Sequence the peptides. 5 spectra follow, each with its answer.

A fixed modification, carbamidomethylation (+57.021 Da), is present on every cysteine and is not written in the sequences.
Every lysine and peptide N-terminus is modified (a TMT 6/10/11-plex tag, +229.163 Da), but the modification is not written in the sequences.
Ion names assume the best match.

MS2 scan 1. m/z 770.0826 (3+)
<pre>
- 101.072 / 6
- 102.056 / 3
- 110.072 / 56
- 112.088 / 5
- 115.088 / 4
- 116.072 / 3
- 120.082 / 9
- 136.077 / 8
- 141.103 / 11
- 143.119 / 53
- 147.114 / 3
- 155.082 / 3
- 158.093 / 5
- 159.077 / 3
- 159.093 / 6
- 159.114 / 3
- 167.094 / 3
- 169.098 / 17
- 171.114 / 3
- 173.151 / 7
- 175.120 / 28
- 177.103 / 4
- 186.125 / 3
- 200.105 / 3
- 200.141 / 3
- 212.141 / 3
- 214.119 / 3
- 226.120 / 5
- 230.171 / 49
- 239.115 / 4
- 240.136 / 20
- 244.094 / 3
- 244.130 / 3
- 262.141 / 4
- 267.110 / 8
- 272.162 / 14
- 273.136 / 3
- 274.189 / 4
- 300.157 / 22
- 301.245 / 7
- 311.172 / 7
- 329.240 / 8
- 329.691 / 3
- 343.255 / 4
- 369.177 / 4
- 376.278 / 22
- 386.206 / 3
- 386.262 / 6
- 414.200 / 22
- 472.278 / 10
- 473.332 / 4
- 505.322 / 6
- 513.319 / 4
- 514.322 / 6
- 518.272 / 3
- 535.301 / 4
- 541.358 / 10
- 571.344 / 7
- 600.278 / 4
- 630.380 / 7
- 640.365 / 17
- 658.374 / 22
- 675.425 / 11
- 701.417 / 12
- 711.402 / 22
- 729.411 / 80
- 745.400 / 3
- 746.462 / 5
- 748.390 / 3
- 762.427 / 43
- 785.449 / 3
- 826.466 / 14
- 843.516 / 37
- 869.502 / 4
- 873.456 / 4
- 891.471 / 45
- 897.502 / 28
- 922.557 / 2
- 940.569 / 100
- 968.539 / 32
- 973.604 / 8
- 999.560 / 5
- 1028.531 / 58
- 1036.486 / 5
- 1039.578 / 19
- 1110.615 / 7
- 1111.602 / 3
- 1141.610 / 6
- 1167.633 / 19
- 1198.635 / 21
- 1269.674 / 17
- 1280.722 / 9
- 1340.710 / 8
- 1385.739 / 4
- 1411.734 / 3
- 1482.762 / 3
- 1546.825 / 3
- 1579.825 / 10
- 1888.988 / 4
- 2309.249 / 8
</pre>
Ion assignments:
729.411 → b6
1028.531 → y9
110.072 → Imm-H
143.119 → int GL-28
230.171 → tag ion
891.471 → y8
762.427 → y7
968.539 → b9
175.120 → y1
897.502 → b8
658.374 → b5
711.402 → b6-18
1198.635 → y11
240.136 → int APA
1167.633 → b12
1039.578 → b10
640.365 → b5-18
169.098 → int AP
1269.674 → y12
826.466 → b7
701.417 → a6
141.103 → int AP-28
120.082 → Imm-F
1280.722 → b13
329.240 → b1
267.110 → int HE
1340.710 → y13
311.172 → int APAA
630.380 → a5
301.245 → a1
571.344 → b4
1110.615 → b11
1141.610 → y10
514.322 → b3
101.072 → Imm-Q
386.262 → b2
112.088 → Imm-R-17
158.093 → y1-17
535.301 → y4
239.115 → int HE-28
869.502 → a8
873.456 → y8-18
274.189 → y2
200.105 → int AAG
745.400 → y7-17
171.114 → int GL
518.272 → y4-17
1546.825 → b15
159.077 → int SA
214.119 → int AAA
244.094 → int EGG
102.056 → Imm-E
Ranked matches:
1. VGQGSAPAAAAGLHEGGLNFVR, very strong

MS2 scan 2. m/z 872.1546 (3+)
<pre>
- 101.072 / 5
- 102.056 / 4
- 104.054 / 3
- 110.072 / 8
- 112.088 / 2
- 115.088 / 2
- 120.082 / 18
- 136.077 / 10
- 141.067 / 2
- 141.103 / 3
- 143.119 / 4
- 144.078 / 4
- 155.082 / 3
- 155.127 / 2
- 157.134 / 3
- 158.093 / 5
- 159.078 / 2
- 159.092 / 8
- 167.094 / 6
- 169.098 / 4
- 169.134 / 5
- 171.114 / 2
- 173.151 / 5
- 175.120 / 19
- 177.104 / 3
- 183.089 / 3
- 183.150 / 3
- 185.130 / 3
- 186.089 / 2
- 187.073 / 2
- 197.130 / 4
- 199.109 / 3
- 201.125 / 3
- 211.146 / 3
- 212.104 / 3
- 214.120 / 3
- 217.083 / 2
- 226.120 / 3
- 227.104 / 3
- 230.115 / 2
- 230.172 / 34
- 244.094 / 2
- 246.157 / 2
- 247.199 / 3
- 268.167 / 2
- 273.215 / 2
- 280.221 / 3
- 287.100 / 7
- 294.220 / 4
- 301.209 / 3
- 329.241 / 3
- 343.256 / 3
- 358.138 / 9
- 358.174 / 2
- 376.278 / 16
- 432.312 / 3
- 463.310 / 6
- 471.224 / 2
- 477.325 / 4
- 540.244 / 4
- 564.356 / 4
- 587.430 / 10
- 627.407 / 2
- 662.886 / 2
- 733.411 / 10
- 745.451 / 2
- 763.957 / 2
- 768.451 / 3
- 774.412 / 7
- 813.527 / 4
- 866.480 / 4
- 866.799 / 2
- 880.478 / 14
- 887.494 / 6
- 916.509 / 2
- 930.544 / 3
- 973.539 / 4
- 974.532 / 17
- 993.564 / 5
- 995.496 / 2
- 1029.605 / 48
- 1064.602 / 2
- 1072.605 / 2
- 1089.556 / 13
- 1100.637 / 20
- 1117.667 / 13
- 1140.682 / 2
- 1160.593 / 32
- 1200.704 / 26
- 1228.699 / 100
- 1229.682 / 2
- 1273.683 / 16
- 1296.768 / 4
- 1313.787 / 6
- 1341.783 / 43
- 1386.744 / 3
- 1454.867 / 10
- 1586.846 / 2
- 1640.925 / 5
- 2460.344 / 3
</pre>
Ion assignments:
1228.699 → b7
1029.605 → b5
1341.783 → b8
230.172 → tag ion
1160.593 → y10
1200.704 → a7
1100.637 → b6
175.120 → y1
974.532 → y8
1273.683 → y11
1089.556 → y9
1454.867 → b9
587.430 → b1
774.412 → y6
887.494 → y7
1313.787 → a8
1640.925 → b11
158.093 → y1-17
101.072 → Imm-Q
813.527 → b3
102.056 → Imm-E
866.480 → parent-17^3+
294.220 → b1^2+
201.125 → int SI
199.109 → int PE-28
227.104 → int PE
212.104 → int TQ-18
185.130 → int IA
157.134 → int IA-28
230.115 → int TQ
187.073 → int DA
159.078 → int DA-28
112.088 → Imm-R-17
662.886 → b8-17^2+
358.174 → int TQQ
217.083 → int TD
Ranked matches:
1. KPETDAQLIADSITQQLER, very strong

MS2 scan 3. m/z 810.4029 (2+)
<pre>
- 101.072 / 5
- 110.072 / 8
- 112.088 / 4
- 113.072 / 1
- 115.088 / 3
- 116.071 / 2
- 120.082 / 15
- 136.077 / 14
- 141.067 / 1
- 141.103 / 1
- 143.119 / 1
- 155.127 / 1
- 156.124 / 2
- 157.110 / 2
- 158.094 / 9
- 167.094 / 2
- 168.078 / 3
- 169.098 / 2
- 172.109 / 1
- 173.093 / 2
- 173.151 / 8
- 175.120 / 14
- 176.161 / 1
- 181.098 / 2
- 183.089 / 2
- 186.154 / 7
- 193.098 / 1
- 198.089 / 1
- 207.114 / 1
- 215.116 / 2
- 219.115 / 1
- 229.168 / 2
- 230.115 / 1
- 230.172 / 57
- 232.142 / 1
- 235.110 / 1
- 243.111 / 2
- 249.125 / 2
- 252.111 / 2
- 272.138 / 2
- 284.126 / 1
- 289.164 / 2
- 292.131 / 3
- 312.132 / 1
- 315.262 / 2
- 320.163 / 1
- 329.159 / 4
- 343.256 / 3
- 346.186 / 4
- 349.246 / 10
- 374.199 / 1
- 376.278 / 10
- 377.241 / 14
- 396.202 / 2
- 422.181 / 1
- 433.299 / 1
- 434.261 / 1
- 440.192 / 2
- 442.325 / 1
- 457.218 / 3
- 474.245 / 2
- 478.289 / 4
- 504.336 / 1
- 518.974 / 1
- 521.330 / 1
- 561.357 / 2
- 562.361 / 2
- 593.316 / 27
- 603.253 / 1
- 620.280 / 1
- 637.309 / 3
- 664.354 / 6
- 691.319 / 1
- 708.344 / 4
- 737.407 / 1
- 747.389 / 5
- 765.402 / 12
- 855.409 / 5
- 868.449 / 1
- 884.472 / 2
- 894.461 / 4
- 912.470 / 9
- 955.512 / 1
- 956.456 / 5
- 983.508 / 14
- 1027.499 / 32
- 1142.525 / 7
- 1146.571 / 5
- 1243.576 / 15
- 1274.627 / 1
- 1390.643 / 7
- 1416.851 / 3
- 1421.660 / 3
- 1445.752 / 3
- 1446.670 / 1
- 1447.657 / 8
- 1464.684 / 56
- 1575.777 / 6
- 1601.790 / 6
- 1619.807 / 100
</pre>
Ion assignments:
1619.807 → parent
230.172 → tag ion
1027.499 → y10
593.316 → b3
120.082 → Imm-F
1243.576 → y12
983.508 → b7
136.077 → Imm-Y
377.241 → b1
175.120 → y1
765.402 → b5
349.246 → a1
912.470 → b6
158.094 → y1-17
1142.525 → y11
664.354 → b4
101.072 → Imm-Q
855.409 → y8
747.389 → b5-18
1146.571 → b8
956.456 → y9
708.344 → y7
112.088 → Imm-R-17
894.461 → b6-18
346.186 → y4
478.289 → b2
329.159 → y4-17
457.218 → y5-17
637.309 → y6
292.131 → int YQ
884.472 → a6
289.164 → y3
272.138 → y3-17
173.093 → int AT
243.111 → int QGG
215.116 → y2-17
474.245 → y5
157.110 → y1-18
249.125 → int TF
1274.627 → b9
620.280 → y6-17
235.110 → int AY
320.163 → int ATF
955.512 → a7
219.115 → int FA
737.407 → a5
691.319 → y7-17
232.142 → y2
207.114 → int AY-28
Ranked matches:
1. FTDATFAYQGGGR, very strong

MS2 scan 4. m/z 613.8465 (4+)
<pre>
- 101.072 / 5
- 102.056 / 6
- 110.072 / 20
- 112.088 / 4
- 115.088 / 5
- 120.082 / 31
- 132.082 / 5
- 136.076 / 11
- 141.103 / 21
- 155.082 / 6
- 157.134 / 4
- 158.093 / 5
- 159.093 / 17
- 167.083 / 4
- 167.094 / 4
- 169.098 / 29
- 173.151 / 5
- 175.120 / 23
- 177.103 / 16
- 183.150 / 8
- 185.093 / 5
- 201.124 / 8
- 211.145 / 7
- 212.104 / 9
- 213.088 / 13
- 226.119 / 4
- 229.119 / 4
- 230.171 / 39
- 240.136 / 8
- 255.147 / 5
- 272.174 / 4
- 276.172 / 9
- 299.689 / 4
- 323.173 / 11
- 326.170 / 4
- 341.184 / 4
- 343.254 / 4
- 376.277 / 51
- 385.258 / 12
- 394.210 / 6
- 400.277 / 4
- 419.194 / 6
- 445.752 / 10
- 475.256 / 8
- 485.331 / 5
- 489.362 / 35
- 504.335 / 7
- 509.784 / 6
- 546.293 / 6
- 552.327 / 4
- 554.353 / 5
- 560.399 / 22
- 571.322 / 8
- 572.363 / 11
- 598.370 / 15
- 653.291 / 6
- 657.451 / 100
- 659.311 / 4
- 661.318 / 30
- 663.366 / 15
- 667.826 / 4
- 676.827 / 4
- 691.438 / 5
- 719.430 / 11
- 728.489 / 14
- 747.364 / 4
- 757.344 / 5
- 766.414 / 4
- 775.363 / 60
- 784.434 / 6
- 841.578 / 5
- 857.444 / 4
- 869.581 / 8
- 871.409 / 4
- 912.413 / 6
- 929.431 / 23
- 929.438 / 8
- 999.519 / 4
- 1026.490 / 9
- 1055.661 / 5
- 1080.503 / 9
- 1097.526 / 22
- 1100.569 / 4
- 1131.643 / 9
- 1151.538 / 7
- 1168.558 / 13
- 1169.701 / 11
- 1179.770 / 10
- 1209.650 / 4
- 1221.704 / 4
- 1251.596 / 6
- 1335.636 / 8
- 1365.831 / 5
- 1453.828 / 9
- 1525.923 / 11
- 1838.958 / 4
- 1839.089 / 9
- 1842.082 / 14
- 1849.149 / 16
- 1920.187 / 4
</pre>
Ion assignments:
657.451 → y4
775.363 → b5
376.277 → y1
230.171 → tag ion
489.362 → y2
661.318 → b4
1097.526 → b9
560.399 → y3
728.489 → y5
1168.558 → b10
323.173 → int PGPA
1026.490 → b8
1080.503 → b9-17
240.136 → int PAA
929.438 → b7
475.256 → b2
1151.538 → b10-17
546.293 → b3
912.413 → b7-17
1251.596 → b11-18
394.210 → int PGPAA
841.578 → y6
747.364 → a5
226.119 → int GPA
341.184 → int PAAT
Ranked matches:
1. MNADNPGPAATTVAAIAPALK, very strong

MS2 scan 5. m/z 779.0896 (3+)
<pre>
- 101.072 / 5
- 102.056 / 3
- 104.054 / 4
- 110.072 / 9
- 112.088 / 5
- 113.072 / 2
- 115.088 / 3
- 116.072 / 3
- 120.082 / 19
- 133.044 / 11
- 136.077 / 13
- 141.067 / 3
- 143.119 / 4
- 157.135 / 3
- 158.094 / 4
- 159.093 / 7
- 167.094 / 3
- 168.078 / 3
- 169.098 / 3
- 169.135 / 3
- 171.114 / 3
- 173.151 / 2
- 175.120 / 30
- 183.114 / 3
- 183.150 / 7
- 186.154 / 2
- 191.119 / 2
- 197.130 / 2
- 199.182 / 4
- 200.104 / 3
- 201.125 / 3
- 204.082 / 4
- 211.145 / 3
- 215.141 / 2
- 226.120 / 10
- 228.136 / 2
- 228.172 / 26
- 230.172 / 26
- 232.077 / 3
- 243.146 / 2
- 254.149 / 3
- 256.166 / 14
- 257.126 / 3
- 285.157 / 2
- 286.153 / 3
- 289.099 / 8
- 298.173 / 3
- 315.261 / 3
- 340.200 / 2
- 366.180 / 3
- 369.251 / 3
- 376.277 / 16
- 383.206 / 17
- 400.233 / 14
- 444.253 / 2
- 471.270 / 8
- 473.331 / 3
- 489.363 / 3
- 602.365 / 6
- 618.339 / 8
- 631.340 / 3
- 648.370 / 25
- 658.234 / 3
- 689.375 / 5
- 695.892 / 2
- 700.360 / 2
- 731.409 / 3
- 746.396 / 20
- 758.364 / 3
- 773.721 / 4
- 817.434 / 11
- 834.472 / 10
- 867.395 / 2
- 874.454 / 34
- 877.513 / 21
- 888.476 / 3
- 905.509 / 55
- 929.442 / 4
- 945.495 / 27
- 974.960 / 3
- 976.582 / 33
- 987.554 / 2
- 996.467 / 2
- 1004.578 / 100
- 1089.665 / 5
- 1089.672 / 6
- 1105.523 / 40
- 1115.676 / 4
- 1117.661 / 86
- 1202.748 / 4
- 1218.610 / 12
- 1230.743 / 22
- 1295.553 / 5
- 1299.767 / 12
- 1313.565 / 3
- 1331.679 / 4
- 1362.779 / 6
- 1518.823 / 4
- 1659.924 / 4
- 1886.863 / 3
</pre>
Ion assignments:
1004.578 → b7
1117.661 → b8
905.509 → b6
1105.523 → y11
874.454 → y9
976.582 → a7
175.120 → y1
945.495 → y10
230.172 → tag ion
648.370 → b3
1230.743 → b9
877.513 → a6
746.396 → y7
120.082 → Imm-F
383.206 → y3-17
400.233 → y3
1218.610 → y12
817.434 → y8
133.044 → Imm-C(cam)
226.120 → int PQ
834.472 → b5
618.339 → y5
289.099 → int CAG
471.270 → y4
1089.665 → a8
689.375 → y6
101.072 → Imm-Q
112.088 → Imm-R-17
1518.823 → b12
158.094 → y1-17
204.082 → int CA-28
1202.748 → a9
143.119 → int AV-28
1331.679 → y13
171.114 → int AV
169.098 → int AP
232.077 → int CA
888.476 → b6-17
286.153 → y2-17
257.126 → int AGAG
200.104 → int AGA
631.340 → b3-17
731.409 → b11^2+
444.253 → b6-18^2+
695.892 → b10^2+
987.554 → b7-17
Ranked matches:
1. RFDVSAVLICAGAGAFAPQR, very strong

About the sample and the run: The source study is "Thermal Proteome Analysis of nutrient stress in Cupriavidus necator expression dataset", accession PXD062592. The sample material stems from Cupriavidus necator H16. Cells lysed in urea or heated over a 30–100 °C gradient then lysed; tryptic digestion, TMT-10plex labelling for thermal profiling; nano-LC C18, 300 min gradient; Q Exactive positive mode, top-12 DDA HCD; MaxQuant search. Proteolysis: trypsin. MS/MS acquired on Q Exactive. Note that fragments of known charge are reported as if singly charged.